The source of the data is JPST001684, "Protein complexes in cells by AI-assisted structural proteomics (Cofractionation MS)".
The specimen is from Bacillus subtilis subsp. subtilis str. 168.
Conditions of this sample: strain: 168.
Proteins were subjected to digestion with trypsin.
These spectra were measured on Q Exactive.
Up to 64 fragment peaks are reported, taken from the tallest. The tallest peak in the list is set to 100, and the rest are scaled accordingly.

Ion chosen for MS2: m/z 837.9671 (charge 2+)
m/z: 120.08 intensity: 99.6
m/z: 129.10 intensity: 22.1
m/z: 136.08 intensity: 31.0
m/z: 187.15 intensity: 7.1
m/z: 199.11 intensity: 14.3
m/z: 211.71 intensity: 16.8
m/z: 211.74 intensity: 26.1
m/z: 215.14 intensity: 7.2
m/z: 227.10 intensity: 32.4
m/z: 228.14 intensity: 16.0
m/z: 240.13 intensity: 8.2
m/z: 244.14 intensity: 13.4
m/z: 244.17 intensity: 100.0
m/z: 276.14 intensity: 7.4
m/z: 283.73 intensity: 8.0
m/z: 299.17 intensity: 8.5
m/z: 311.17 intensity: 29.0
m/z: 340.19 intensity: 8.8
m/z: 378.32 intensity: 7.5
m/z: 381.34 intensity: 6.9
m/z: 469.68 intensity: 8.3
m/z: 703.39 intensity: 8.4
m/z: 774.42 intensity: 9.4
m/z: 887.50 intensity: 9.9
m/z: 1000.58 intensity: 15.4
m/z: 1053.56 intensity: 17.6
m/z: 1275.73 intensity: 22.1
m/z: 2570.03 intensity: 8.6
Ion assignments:
  244.17 y2 +PK
  703.39 y6
  774.42 y7 +A
  887.50 y8 +L
  1000.58 y9 +I
  1275.73 y11 +FQ
  240.13 b3-H2O
  311.17 b4-H2O
  129.10 a2
  187.15 int. TI-CO
  215.14 int. TI
  276.14 int. FQ
  299.17 int. LAN
  120.08 immonium F
Rank 1: GVTAAFQILANMTIPK
Assignment confidence: high
Matched intensity: 62% | Cleavages seen: 6 of 15 | Protein's organism: Bacillus subtilis | Measured neutral mass: 1673.920 Da